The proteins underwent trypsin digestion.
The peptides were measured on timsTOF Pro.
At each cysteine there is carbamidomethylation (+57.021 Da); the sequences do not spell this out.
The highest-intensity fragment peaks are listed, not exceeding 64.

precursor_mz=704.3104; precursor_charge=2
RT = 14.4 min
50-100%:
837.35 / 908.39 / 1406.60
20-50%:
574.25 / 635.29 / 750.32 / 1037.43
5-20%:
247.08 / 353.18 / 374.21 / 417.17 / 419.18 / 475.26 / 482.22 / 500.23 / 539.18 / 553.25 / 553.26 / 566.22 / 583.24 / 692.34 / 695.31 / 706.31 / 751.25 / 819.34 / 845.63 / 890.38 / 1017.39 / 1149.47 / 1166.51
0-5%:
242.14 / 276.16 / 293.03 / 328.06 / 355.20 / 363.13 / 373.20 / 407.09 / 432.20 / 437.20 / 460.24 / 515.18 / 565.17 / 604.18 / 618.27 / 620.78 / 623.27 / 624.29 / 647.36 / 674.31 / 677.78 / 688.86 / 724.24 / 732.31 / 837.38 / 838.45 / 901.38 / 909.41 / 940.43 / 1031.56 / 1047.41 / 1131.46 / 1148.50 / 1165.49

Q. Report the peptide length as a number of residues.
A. Length: 12 residues.

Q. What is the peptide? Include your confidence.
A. {"ELQEASDCNSVR": 0.99}

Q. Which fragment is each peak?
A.
353.18 b(3)-H2O
419.18 y(7)++
475.26 y(4)
482.22 b(4)-H2O
500.23 b(4)
553.26 b(5)-H2O
574.25 y(10)-H2O++
583.24 y(10)++
618.27 y(5)-NH3
635.29 y(5)
695.31 parent-H2O++
732.31 y(6)-H2O
750.32 y(6)
819.34 y(7)-H2O
837.35 y(7)
890.38 y(8)-H2O
908.39 y(8)
1037.43 y(9)
1165.49 y(10)

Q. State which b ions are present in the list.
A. b4.

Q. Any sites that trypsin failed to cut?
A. Missed sites: 0.

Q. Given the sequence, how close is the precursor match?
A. The calculated m/z equals 704.3121; accordingly, the error equals -2.4 ppm.

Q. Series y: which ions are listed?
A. y4, y5, y6, y7, y8, y9 and y10.